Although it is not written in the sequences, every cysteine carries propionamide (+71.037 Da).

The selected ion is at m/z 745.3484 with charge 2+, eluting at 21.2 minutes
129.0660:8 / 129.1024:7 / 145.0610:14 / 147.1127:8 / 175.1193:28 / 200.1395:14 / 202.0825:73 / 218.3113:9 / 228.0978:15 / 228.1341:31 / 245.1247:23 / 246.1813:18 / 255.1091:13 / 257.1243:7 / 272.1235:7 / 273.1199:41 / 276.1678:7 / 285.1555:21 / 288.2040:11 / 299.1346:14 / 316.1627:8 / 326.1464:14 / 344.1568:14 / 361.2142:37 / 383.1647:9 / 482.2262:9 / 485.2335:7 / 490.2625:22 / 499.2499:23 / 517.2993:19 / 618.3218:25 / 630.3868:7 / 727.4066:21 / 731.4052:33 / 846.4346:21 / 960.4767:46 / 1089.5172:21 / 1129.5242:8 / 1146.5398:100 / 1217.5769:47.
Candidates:
* SGGAAGENDLQESVR: 99%
Modifications: none; Formula: C58H96N20O26; Mass error: +1.2 ppm; Intensity explained: 66%; Backbone bonds with an ion: 11 of 14; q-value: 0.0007; Measured neutral mass: 1488.682 Da; Residues the ladder does not order: S1-G2, E12-V14
Fragment assignments: {"175.1193": "y1", "490.2625": "y4", "618.3218": "y5", "731.4052": "y6", "846.4346": "y7", "960.4767": "y8", "1089.5172": "y9", "1146.5398": "y10", "1217.5769": "y11", "145.0610": "b2", "202.0825": "b3", "273.1199": "b4", "344.1568": "b5", "255.1091": "b4-H2O", "326.1464": "b5-H2O", "383.1647": "b6-H2O", "245.1247": "a4", "316.1627": "a5", "129.0660": "int(GA)", "257.1243": "int(GGAA)"}

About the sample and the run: Protein digestion was performed with trypsin. The instrument in this experiment was Q Exactive.